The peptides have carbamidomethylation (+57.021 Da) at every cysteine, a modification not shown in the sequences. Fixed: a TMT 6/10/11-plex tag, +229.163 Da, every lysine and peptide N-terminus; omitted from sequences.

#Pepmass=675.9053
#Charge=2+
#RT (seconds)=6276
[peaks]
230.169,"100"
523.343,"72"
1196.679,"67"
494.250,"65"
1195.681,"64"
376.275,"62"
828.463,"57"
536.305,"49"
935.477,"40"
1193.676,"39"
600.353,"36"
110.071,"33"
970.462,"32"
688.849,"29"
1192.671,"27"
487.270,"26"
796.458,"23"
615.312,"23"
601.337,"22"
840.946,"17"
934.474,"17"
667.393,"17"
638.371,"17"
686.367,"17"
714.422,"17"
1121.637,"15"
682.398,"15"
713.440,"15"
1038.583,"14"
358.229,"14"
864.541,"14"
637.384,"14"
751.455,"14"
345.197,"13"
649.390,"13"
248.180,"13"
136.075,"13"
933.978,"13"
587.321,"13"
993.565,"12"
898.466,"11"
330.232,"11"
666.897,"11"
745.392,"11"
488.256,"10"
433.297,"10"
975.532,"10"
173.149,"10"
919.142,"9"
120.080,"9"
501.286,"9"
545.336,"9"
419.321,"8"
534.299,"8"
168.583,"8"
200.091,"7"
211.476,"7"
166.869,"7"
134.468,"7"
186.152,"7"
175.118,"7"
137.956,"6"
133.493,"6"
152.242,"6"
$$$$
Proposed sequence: QELIDFK (65%) or QELLDFK (35%)
Fragment assignments (best match): 120.080 (immonium F); 230.169 (intact tag); 330.232 (a1+); 358.229 (b1+); 376.275 (y1+); 487.270 (b2+); 523.343 (y2+); 600.353 (b3+); 638.371 (y3+); 666.897 (p-H2O++); 667.393 (p-NH3++); 713.440 (b4+); 751.455 (y4+); 828.463 (b5+); 864.541 (y5+); 975.532 (b6+)

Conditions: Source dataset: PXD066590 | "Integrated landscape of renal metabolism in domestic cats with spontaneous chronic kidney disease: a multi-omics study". Sampled organism(s): Felis catus. Experimental condition: material: kidney medulla. Proteolytic enzyme: trypsin. Measured on Orbitrap Fusion Lumos.